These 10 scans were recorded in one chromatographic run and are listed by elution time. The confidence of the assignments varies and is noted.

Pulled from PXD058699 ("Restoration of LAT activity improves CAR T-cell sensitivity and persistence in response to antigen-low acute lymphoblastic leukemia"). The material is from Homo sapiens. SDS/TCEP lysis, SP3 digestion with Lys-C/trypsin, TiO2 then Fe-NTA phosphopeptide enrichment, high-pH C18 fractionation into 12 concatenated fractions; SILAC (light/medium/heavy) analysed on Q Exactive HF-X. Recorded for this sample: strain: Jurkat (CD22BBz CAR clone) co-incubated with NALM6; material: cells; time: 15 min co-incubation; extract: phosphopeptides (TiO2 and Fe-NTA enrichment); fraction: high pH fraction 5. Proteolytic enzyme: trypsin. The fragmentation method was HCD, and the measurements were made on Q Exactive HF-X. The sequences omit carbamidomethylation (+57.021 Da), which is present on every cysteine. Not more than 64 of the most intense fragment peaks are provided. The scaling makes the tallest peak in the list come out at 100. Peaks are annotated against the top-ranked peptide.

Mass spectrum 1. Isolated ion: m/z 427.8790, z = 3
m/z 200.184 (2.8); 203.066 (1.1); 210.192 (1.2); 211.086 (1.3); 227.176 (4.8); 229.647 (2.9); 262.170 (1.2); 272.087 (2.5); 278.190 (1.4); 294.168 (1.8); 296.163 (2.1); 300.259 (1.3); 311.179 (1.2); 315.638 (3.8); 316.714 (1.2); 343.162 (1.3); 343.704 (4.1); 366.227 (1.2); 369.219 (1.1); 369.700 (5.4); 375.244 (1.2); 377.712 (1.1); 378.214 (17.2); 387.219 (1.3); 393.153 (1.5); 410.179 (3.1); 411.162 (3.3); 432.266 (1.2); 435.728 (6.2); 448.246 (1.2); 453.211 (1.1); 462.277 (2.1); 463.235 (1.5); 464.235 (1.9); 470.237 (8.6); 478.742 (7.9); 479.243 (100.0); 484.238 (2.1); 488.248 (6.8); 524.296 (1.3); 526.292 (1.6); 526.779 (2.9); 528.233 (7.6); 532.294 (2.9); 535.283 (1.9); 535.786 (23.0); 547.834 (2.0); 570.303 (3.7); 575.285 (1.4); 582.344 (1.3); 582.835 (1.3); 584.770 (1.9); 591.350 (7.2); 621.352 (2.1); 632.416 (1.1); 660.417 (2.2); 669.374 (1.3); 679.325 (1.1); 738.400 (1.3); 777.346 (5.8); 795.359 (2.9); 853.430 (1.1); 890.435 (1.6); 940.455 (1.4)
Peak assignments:
- y2 +DR(+6), 296.163
- y3²⁺ +R(+6), 229.647
- y4²⁺ +E, 294.168
- y5²⁺ +V, 343.704
- y8²⁺ +SDS(ph), 528.233
- y9²⁺ +I, 584.770
- b2 +LI, 227.176
- y4-NH3, 570.303
- y5-NH3, 669.374
- y6-H3PO4²⁺, 378.214
- y7-H3PO4²⁺, 435.728
- y8-H3PO4²⁺, 479.243
- y9-H3PO4²⁺, 535.786
- SD internal, 203.066
First choice: LISDS(ph)VER(+6)DR(+6), probability 95%
Theoretical neutral mass: 1280.6165 Da

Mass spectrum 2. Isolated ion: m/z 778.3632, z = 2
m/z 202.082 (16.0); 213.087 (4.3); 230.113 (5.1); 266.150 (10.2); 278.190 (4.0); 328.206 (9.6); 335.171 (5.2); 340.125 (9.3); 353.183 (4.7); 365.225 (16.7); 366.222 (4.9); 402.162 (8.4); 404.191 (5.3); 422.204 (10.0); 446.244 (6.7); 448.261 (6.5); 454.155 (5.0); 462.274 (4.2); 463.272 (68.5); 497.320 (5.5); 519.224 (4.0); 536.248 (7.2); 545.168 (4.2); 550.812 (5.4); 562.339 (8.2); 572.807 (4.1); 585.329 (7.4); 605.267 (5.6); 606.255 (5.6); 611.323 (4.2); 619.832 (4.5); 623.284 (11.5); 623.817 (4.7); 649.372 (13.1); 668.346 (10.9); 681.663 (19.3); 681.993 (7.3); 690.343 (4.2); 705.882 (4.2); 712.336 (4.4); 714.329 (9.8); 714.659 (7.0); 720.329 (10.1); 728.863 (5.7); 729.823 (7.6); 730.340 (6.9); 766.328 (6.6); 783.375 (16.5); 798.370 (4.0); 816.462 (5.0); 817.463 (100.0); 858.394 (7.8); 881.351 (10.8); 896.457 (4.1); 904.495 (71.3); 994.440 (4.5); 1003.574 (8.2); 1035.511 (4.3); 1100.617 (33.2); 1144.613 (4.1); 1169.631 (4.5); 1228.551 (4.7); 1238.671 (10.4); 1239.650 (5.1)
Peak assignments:
- y3 +GQR(+6), 366.222
- y4 +P, 463.272
- y5 +V, 562.339
- y6 +S, 649.372
- y8 +PA, 817.463
- y9 +S, 904.495
- y11 +PV, 1100.617
- y11²⁺, 550.812
- b2 +NS, 202.082
- y4-NH3, 446.244
- y12-H3PO4, 1169.631
- y12-H3PO4²⁺, 585.329
- y14-H2O²⁺, 712.336
First choice: NSSS(ph)PVSPASVPGQR(+6), probability 95%
Theoretical neutral mass: 1554.7135 Da

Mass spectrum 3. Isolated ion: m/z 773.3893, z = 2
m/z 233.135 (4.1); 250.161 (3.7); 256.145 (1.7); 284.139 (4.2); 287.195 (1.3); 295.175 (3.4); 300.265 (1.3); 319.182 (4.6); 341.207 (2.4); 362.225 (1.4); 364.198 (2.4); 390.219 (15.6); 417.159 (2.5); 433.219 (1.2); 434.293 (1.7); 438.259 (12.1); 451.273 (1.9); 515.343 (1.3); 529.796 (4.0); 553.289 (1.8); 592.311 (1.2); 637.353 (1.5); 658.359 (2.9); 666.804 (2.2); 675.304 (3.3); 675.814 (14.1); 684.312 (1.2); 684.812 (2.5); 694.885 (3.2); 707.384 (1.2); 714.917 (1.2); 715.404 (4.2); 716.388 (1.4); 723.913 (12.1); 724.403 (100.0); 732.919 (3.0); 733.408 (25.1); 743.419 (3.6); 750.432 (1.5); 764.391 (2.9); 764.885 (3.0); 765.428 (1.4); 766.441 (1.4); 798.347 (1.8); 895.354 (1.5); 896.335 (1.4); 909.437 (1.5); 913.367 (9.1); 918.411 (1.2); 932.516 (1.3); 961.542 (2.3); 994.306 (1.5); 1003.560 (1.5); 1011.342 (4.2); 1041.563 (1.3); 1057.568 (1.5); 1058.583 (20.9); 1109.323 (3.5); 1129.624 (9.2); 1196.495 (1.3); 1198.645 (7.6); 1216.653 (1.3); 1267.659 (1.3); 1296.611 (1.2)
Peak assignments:
- y4, 451.273
- y5 +W, 637.353
- y6 +L, 750.432
- y8 +PN, 961.542
- y9 +P, 1058.583
- y9²⁺, 529.796
- y10 +A, 1129.624
- y11 +S(ph), 1296.611
- b2 +SR(+6), 250.161
- b3 +S(ph), 417.159
- b8, 909.437
- y3-H2O, 362.225
- y6-NH3, 733.408
- y9-NH3, 1041.563
- y11-H3PO4, 1198.645
- b2-NH3, 233.135
- b3-H3PO4, 319.182
- b4-H3PO4, 390.219
- b12-H3PO4, 1267.659
- precursor-H3PO4²⁺, 724.403
- precursor-H2O²⁺, 764.391
- precursor-NH3²⁺, 764.885
First choice: SR(+6)S(ph)APPNLWAAQR(+6), probability 85%; else S(ph)R(+6)SAPPNLWAAQR(+6), probability 10%
Positional isomers that this scan does not fully resolve.
Theoretical neutral mass: 1544.7652 Da

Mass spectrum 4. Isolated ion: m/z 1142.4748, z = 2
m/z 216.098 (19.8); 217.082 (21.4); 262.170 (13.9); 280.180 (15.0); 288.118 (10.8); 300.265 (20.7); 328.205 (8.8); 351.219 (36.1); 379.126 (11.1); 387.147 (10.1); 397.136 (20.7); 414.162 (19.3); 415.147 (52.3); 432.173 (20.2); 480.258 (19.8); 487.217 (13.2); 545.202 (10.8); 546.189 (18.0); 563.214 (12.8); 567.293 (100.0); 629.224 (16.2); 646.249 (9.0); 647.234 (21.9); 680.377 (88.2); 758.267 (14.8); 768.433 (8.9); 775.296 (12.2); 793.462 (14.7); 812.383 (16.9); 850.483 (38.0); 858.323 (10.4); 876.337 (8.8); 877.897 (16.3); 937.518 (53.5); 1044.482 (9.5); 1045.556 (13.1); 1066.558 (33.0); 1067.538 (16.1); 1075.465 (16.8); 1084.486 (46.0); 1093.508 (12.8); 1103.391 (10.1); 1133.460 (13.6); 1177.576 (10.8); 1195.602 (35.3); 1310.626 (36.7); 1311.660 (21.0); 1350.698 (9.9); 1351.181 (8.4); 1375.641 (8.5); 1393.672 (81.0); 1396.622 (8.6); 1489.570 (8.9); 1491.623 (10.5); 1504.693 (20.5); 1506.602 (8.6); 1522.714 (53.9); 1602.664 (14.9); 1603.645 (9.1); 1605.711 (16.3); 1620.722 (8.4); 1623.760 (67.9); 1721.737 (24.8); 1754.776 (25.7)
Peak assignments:
- y2 +EK(+4), 280.180
- y3 +A, 351.219
- y4 +E, 480.258
- y5 +S, 567.293
- y6 +L, 680.377
- y7 +I, 793.462
- y8 +G, 850.483
- y9 +S, 937.518
- y10 +E, 1066.558
- y11 +E, 1195.602
- y12 +D, 1310.626
- y15 +TET(ph), 1721.737
- b2 +QS, 216.098
- b4 +SE, 432.173
- b5 +M, 563.214
- y2-H2O, 262.170
- y13-H3PO4, 1393.672
- y14-H3PO4, 1522.714
- y14-H2O, 1602.664
- y14-NH3, 1603.645
- y15-H3PO4, 1623.760
- y15-H3PO4²⁺, 812.383
- y16-H3PO4²⁺, 877.897
- b4-H2O, 414.162
- b4-NH3, 415.147
- b5-H2O, 545.202
- b5-NH3, 546.189
- b6-H2O, 646.249
- b6-NH3, 647.234
- b7-H2O, 775.296
- b8-H3PO4, 876.337
- b14-H3PO4, 1506.602
- precursor-H2O²⁺, 1133.460
- SE internal, 217.082
- SEA internal, 288.118
First choice: QSSEMTET(ph)DEESGILSEAEK(+4), probability 98%
Theoretical neutral mass: 2282.9287 Da

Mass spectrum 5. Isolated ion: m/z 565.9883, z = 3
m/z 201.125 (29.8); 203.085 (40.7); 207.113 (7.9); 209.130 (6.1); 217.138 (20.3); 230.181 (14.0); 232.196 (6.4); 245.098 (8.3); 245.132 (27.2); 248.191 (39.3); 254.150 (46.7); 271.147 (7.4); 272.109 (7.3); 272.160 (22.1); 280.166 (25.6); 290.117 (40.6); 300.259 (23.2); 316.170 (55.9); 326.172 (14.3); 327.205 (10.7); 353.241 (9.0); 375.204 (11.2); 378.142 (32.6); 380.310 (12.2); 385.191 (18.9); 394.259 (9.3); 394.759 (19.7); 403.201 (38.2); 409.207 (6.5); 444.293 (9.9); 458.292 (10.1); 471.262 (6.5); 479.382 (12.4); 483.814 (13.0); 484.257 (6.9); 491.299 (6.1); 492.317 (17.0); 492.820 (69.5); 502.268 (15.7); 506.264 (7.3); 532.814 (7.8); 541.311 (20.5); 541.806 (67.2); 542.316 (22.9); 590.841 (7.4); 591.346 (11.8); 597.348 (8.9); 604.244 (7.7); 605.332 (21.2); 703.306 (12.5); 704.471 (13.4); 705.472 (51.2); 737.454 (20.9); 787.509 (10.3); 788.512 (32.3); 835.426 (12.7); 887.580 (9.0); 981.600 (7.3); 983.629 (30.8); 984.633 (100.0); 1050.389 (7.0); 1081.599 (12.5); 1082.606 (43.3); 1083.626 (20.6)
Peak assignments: no assignments
First choice: no reliable match

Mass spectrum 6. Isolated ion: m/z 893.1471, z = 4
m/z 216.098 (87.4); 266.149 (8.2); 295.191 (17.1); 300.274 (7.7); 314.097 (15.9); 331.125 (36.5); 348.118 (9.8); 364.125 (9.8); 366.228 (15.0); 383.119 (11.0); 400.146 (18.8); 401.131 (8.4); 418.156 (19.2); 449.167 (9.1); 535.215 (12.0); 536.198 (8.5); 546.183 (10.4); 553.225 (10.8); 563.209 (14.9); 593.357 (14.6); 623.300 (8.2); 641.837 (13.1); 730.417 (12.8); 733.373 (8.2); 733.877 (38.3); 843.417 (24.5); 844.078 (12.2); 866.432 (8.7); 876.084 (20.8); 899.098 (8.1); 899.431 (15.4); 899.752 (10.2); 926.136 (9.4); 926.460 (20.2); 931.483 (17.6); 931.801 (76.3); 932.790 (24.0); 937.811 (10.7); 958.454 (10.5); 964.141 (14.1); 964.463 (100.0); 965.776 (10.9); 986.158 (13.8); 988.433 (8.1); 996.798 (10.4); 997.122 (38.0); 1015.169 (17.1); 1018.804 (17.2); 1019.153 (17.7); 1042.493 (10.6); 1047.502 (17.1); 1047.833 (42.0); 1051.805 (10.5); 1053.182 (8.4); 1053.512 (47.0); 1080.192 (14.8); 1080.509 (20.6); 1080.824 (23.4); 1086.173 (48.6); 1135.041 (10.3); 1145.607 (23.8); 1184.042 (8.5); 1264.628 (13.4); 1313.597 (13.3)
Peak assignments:
- y3 +SGK(+4), 295.191
- y4 +A, 366.228
- y6 +NL, 593.357
- y7 +H, 730.417
- y11, 1145.607
- y12²⁺ +H, 641.837
- y14²⁺ +PS, 733.877
- y22²⁺, 1184.042
- y24³⁺ +PR(+6), 876.084
- y27³⁺ +PVS(ph), 997.122
- b2 +SQ, 216.098
- b3 +D, 331.125
- b4 +S, 418.156
- y22-H3PO4²⁺, 1135.041
- b3-NH3, 314.097
- b4-H2O, 400.146
- b4-NH3, 401.131
- b5-H2O, 563.209
- PVS(ph) internal, 364.125
- PVS(ph)PR(+6) internal, 623.300
First choice: SQDSYPVS(ph)PR(+6)PFSS(ph)PSMSPSHGMNIHNLASGK(+4), probability 30%; else SQDSYPVS(ph)PR(+6)PFSSPSMS(ph)PSHGMNIHNLASGK(+4), probability 30%; else SQDSYPVS(ph)PR(+6)PFSSPS(ph)MSPSHGMNIHNLASGK(+4), probability 10%; else SQDSYPVS(ph)PR(+6)PFS(ph)SPSMSPSHGMNIHNLASGK(+4), probability 10%
Positional isomers that this scan does not fully resolve.

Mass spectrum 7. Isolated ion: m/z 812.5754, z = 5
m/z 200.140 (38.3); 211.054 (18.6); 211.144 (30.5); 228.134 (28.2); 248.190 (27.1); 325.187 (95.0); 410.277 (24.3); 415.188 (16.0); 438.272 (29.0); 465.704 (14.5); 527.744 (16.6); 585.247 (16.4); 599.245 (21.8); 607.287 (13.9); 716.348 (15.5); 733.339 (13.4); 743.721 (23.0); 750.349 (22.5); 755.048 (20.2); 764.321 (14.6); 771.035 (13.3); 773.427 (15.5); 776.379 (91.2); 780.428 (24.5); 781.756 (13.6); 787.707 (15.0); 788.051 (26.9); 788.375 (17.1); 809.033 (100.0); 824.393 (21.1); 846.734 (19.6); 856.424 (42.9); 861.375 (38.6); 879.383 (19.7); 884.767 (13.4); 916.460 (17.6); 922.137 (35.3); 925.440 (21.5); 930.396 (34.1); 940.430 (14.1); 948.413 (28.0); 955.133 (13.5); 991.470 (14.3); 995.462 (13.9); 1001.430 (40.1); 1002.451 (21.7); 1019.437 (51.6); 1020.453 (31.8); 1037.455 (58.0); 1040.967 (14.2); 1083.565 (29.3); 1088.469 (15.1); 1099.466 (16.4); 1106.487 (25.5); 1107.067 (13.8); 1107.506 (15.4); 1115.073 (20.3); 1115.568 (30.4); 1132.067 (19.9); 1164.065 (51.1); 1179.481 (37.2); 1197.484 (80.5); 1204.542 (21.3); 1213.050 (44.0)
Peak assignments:
- y2 +PK(+4), 248.190
- y3 +S(ph), 415.188
- y6 +PVR(+6), 773.427
- y7 +S(ph), 940.430
- y14²⁺, 861.375
- y20²⁺, 1213.050
- y20³⁺, 809.033
- y21³⁺ +L, 846.734
- b7, 750.349
- b8 +E, 879.383
- b10 +SA, 1037.455
- b11 +C, 1197.484
- b11²⁺, 599.245
- b26³⁺, 948.413
- y18-NH3²⁺, 1099.466
- y20-H3PO4²⁺, 1164.065
- y20-NH3²⁺, 1204.542
- b10-H2O, 1019.437
- b11-H2O, 1179.481
- PLN internal, 325.187
- PLNL internal, 438.272
First choice: EGPTDHLESACPLNLPLQNNHTAADM(ox)YLS(ph)PVR(+6)S(ph)PK(+4), probability 85%
Theoretical neutral mass: 4057.8350 Da

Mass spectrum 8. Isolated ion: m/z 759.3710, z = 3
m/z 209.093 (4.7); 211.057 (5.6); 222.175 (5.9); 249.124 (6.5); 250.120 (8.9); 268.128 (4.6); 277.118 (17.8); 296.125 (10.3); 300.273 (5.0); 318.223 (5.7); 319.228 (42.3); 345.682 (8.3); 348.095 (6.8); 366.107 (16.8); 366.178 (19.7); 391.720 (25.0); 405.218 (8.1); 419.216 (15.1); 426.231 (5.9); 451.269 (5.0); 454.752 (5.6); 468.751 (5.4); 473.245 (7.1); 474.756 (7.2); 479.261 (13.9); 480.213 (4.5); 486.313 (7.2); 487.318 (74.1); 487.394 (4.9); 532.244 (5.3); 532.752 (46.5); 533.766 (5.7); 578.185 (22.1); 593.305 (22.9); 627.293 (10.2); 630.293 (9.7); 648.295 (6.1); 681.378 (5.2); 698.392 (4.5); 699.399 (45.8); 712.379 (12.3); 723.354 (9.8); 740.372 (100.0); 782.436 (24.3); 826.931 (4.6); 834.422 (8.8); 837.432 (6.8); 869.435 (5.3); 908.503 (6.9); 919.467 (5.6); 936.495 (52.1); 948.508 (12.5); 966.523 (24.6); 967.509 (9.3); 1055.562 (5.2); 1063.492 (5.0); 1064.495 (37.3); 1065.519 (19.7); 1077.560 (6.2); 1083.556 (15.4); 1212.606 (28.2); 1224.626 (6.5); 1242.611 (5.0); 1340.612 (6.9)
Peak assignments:
- y2 +AK(+4), 222.175
- y3 +P, 319.228
- y5 +PA, 487.318
- y7 +PD, 699.399
- y10 +PST(ph), 1064.495
- y10²⁺, 532.752
- y12 +FE, 1340.612
- b3 +LDH, 366.178
- b4 +I, 479.261
- b5 +N, 593.305
- b6 +F, 740.372
- b7 +P, 837.432
- b7²⁺, 419.216
- b8 +V, 936.495
- b8²⁺, 468.751
- b9 +F, 1083.556
- b10 +E, 1212.606
- b19²⁺, 1063.492
- y8-H3PO4, 782.436
- y8-H3PO4²⁺, 391.720
- y10-H3PO4, 966.523
- b6-NH3, 723.354
- b8-NH3, 919.467
- b9-NH3²⁺, 533.766
- a4, 451.269
- a6, 712.379
- a8, 908.503
- a9, 1055.562
- FE-CO internal, 249.124
- FE internal, 277.118
- PST(ph)-H2O internal, 348.095
- PST(ph) internal, 366.107
- PST(ph)PD internal, 578.185
First choice: LDHINFPVFEPST(ph)PDPAPAK(+4), probability 98%
Theoretical neutral mass: 2275.0864 Da

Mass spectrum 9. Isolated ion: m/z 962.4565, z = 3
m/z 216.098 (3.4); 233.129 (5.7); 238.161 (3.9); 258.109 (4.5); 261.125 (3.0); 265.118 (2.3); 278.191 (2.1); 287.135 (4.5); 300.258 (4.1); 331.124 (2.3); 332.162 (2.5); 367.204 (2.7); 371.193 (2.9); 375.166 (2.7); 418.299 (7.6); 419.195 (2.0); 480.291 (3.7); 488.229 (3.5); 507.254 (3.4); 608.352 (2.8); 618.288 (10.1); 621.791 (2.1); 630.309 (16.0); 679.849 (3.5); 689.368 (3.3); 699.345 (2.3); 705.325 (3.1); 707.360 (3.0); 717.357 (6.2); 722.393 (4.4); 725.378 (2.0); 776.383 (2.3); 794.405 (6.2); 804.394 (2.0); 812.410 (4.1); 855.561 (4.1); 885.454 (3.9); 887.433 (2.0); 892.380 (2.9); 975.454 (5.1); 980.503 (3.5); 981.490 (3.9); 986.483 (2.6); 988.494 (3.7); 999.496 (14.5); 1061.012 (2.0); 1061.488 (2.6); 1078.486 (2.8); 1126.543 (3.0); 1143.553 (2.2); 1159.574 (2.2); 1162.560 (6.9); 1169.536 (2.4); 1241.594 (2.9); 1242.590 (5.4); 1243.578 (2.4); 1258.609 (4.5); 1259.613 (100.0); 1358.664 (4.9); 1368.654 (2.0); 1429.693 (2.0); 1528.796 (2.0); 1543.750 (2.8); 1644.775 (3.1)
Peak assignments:
- y2 +GR(+6), 238.161
- y3 +E, 367.204
- y4 +L, 480.291
- y5 +Q, 608.352
- y6 +N, 722.393
- y7 +Y, 885.454
- y8 +N, 999.496
- y9 +Y, 1162.560
- y10 +P, 1259.613
- y10²⁺, 630.309
- y11 +V, 1358.664
- y11²⁺, 679.849
- y13 +GQ, 1543.750
- y17²⁺, 988.494
- b11, 1078.486
- y8-H2O, 981.490
- y10-H2O, 1241.594
- y10-NH3, 1242.590
- y10-NH3²⁺, 621.791
- b3-H3PO4, 258.109
- b4-H3PO4, 371.193
- b8-H3PO4, 725.378
- b9-H3PO4, 812.410
- b9-H2O, 892.380
- b11-H3PO4, 980.503
- b12-H3PO4, 1143.553
- b15-H3PO4, 1429.693
- PY-CO internal, 233.129
- PY internal, 261.125
- YT internal, 265.118
- TGQ internal, 287.135
- PAY internal, 332.162
- PYN internal, 375.166
- SPAY internal, 419.195
- PAYTGQ internal, 618.288
First choice: TSS(ph)ISGPLSPAYTGQVPYNYNQLEGR(+6), probability 30%; else TSSIS(ph)GPLSPAYTGQVPYNYNQLEGR(+6), probability 30%; else TS(ph)SISGPLSPAYTGQVPYNYNQLEGR(+6), probability 25%; else T(ph)SSISGPLSPAYTGQVPYNYNQLEGR(+6), probability 10%
Positional isomers that this scan does not fully resolve.

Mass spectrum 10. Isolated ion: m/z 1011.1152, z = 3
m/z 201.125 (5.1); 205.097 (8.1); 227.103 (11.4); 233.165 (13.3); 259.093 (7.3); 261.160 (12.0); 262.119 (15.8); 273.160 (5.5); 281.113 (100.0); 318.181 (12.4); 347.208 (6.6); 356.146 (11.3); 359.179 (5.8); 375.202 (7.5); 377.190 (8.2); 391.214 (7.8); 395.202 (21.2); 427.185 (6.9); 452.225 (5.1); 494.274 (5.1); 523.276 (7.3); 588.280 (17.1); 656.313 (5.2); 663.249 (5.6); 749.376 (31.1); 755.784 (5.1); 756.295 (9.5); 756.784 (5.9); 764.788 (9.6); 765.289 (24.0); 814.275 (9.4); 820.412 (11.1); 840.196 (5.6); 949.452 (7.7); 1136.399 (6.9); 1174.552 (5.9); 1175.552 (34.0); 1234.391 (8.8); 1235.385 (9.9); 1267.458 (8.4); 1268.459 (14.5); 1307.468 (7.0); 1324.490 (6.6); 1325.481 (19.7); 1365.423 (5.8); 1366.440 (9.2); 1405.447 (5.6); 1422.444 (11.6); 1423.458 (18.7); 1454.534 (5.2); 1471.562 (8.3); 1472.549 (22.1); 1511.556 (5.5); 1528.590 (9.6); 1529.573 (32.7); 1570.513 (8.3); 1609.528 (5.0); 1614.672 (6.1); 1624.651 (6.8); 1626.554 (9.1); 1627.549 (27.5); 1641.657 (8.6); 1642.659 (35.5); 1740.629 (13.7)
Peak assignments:
- y5, 523.276
- y7 +PE, 749.376
- y8 +A, 820.412
- y9 +E, 949.452
- y11 +PE, 1175.552
- y11²⁺, 588.280
- b2 +IS, 201.125
First choice: ISIFDNLDVVS(ph)EDEEAPEEAPENGSNK(+4), probability 50%; else IS(ph)IFDNLDVVSEDEEAPEEAPENGSNK(+4), probability 10%
Positional isomers that this scan does not fully resolve.